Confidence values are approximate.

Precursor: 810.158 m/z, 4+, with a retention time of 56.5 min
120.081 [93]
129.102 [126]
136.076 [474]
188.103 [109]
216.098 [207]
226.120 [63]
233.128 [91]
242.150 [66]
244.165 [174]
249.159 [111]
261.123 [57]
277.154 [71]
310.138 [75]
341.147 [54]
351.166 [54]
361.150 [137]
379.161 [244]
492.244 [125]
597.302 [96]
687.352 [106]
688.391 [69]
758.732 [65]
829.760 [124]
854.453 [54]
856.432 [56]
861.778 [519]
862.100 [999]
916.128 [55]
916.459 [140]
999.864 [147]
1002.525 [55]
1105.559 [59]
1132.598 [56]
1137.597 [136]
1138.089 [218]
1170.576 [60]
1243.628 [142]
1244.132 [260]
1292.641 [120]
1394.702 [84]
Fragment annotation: {"y(2)": 244.165, "y(7)": 854.453, "y(19)^2": 1137.597, "y(19)^3": 758.732, "y(21)^2": 1243.628, "y(22)^3": 861.778, "y(23)^3": 916.128, "b(2)": 216.098, "b(3)": 379.161, "b(4)": 492.244, "y(1)-H2O": 129.102, "y(4)-NH3^2": 261.123, "y(11)-NH3^2": 687.352, "b(3)-H2O": 361.150, "a(2)": 188.103, "a(3)": 351.166, "int(YI-CO)": 249.159, "int(YI)": 277.154, "int(PPD)": 310.138, "immonium F": 120.081, "immonium Y": 136.076, "y(23)^3 iso1": 916.459, "y(19)^2 iso1": 1138.089, "y(21)^2 iso1": 1244.132}
ID: NTYIYPPDPSMRIIADIFEFTSKYMPK
Confidence: probable, 90%
Modifications: none; Elemental formula: C151H225N33O42S2; Explained intensity: 63%; Cleavages seen: 8 of 26; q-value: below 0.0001; Organism: Akkermansia muciniphila; Neutral mass: 3236.603 Da; Residues the ladder does not order: N1-T2, P7-D8, P9-F20, T21-M25, P26-K27

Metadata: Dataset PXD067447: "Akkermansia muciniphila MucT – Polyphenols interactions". Species: Akkermansia muciniphila ATCC BAA-835. The sample: strain: MucT (ATCC BAA-835); material: cells; medium: basal medium; treatment: vehicle control; time: 21 h. Protein cleavage by trypsin. Recorded with HCD fragmentation (instrument: Orbitrap Exploris 480).